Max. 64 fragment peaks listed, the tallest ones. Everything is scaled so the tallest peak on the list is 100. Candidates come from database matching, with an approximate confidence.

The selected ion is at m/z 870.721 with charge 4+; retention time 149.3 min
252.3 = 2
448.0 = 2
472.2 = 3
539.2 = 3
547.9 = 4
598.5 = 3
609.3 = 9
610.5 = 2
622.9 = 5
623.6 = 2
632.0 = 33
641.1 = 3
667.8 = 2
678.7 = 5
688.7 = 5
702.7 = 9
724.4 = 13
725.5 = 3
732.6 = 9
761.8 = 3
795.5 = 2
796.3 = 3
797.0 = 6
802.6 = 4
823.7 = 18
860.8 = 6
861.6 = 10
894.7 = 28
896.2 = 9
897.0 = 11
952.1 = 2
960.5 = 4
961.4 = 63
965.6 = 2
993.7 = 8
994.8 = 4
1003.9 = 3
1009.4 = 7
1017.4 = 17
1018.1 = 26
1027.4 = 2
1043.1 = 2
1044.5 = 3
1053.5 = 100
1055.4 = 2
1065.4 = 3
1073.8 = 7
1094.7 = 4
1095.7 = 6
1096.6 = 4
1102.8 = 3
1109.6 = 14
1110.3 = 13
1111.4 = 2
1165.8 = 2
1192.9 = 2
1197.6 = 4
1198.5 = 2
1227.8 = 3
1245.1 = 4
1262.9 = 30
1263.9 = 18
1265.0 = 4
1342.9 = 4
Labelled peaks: 609.3 is y5+ | 724.4 is y6+ +D | 823.7 is y7+ +V | 894.7 is y8+ +A | 993.7 is y9+ +V | 1094.7 is y10+ +T | 1165.8 is y11+ +A | 1262.9 is y12+ +P | 632.0 is y12++ | 1073.8 is y20++ | 802.6 is b5+ | 965.6 is b6+ +Y | 1197.6 is b8+ +MT | 732.6 is b10++ +HE | 961.4 is b14++ | 1017.4 is b15++ +L | 1053.5 is b16++ +A | 1109.6 is b17++ +L | 610.5 is y5+ isotope | 725.5 is y6+ isotope | 994.8 is y9+ isotope | 1198.5 is b8+ isotope | 1263.9 is y12+ isotope
First choice: [TMT6plex]-VFVLNYMTHEQEAELALPATVAVDHAILR (prob. 99%)
Mods: a TMT 6/10/11-plex tag on the N-terminus
Chemical formula: C155[13C]4H252N39[15N]O45S
Intensity explained: 66%
Residues the ladder does not order: V1-N5, M7-T8, Q11-E14, H25-R29

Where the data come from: The analysed material came from Paratrimastix pyriformis. The peptides result from digestion with trypsin. Acquired on Orbitrap Fusion with CID. Fragments were measured at unit resolution, so match them within 0.5 m/z.